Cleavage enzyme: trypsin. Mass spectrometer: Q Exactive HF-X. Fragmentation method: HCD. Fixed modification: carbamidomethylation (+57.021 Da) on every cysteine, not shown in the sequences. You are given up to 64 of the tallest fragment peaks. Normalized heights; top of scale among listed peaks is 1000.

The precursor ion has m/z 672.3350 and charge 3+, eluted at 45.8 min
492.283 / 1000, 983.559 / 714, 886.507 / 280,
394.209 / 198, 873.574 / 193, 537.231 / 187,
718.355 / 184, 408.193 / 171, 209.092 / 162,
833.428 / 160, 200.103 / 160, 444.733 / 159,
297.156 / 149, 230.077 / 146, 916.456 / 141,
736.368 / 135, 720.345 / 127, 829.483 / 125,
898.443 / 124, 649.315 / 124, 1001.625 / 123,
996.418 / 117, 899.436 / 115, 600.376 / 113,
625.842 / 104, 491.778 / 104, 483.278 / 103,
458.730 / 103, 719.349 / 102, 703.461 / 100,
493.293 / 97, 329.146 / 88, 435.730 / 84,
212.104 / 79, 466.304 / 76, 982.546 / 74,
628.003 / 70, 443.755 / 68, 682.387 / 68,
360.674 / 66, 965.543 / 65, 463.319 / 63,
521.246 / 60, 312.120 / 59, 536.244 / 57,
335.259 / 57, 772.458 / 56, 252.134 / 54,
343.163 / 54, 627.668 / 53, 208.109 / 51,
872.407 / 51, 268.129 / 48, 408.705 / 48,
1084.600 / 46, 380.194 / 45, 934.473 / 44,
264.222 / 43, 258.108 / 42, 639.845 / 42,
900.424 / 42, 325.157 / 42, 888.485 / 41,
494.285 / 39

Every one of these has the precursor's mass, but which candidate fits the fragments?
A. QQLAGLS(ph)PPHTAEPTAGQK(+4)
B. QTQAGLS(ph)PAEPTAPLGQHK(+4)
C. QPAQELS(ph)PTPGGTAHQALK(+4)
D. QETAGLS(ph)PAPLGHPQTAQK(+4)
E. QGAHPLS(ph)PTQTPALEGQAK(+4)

Answer: C (QPAQELS(ph)PTPGGTAHQALK(+4)). Matching the b and y ions to the spectrum gives 0 for A, 0 for B, 12 for C, 3 for D and 0 for E.

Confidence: 98%
Assigned peaks:
* 264.222 = y2
* 335.259 = y3
* 463.319 = y4
* 600.376 = y5
* 772.458 = y7
* 829.483 = y8
* 886.507 = y9
* 443.755 = y9²⁺
* 983.559 = y10
* 492.283 = y10²⁺
* 1084.600 = y11
* 297.156 = b3
* 965.543 = y10-H2O
* 483.278 = y10-H2O²⁺
* 625.842 = y13-H3PO4²⁺
* 682.387 = y14-H3PO4²⁺
* 208.109 = b2-H2O
* 209.092 = b2-NH3
* 536.244 = b5-H2O
* 537.231 = b5-NH3
* 736.368 = b7-H3PO4
* 934.473 = b9-H3PO4
* 200.103 = AQ internal
* 212.104 = PGG internal
* 258.108 = QE internal
* 329.146 = AQE internal
* 521.246 = PGGTAH internal